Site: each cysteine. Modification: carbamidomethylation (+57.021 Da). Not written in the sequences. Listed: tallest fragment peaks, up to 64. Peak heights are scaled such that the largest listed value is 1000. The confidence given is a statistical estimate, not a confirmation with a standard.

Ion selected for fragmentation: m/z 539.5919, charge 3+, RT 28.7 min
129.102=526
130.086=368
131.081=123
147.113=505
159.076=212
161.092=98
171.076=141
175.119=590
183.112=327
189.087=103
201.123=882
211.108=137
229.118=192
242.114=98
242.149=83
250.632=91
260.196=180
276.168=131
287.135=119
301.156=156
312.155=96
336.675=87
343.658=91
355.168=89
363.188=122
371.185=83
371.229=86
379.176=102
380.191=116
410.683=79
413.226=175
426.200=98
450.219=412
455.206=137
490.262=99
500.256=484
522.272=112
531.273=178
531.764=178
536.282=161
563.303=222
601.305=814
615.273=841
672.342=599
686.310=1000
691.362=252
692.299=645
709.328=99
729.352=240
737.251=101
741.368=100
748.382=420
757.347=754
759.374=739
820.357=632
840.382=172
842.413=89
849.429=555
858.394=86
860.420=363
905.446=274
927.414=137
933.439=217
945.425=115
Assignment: DREVDAATSATSHTR
ID confidence: almost certain
PTMs: none | Calculated monoisotopic mass: 1615.7550 Da | Mass error: -0.7 ppm | Explained intensity: 48% | Bonds covered: 10 of 14 | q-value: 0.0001
Identified fragments:
ion	m/z
SA-CO internal	131.081
SA internal	159.076
TS-CO internal	161.092
TS-H2O internal	171.076
y1	175.119
TS internal	189.087
b4-NH3²⁺	242.114
y4²⁺	250.632
y2	276.168
y5²⁺	301.156
y6²⁺	336.675
b6²⁺	343.658
y7-H2O²⁺	371.185
b7²⁺	379.176
y7²⁺	380.191
y3	413.226
y5	601.305
b5	615.273
y6	672.342
b6	686.310
a7	729.352
y7-H2O	741.368
b7	757.347
y7	759.374
b8-H2O	840.382
y8-H2O	842.413
b8	858.394
y8	860.420
b9-H2O	927.414
b9	945.425
Likely interfering peptide: EVTGGAISSEK, charge 2, m/z 539.27; its peaks: y1 147.113, b2 229.118, y3 363.188, y4 450.219, y5 563.303, y7 691.362, y8 748.382, y9 849.429

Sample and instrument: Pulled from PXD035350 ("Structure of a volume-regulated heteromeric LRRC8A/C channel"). Species listed for the study: Homo sapiens and Mus musculus. Enzyme: trypsin. The instrument used was Orbitrap Exploris 480.